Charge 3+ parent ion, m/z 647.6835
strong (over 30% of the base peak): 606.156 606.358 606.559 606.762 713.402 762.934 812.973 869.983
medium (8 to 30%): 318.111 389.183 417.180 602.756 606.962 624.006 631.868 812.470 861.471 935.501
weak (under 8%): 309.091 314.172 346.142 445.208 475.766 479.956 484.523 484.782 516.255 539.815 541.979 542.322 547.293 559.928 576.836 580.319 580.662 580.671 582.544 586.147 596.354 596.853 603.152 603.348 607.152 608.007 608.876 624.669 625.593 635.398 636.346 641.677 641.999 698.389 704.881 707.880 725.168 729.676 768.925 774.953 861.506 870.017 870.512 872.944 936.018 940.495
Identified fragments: 475.766 [y8^2+], 539.815 [y9^2+ +K], 596.354 [y10^2+ +L], 631.868 [y11^2+ +A], 713.402 [y12^2+ +Y], 762.934 [y13^2+ +V], 812.470 [y14^2+ +V], 541.979 [y14^3+], 869.983 [y15^2+ +D], 935.501 [y16^2+ +M], 624.006 [y16^3+], 318.111 [b3 +AMD], 417.180 [b4 +V], 516.255 [b5 +V], 704.881 [y12-NH3^2+], 861.471 [y15-NH3^2+], 389.183 [a4], 641.677 [precursor-H2O^3+], 314.172 [internal-DVV], 346.142 [internal-MDV], 445.208 [internal-MDVV], 596.853 [y10^2+ M+1], 812.973 [y14^2+ M+1]
Match: AMDVVYALKRQGRTLYG, probability 0.99
Modified residues: none | Monoisotopic mass: 1940.0302 Da | Precursor mass error: -0.8 ppm | Share of listed intensity explained: 55% | Backbone bonds with an ion: 9 of 16 | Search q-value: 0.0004

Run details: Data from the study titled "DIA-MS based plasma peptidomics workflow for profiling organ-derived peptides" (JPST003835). organism=Mus musculus. Recorded for this sample: material: kidney; extract: endogenous peptide extract. Sample preparation did not include digestion with a protease. Acquisition was done on timsTOF HT.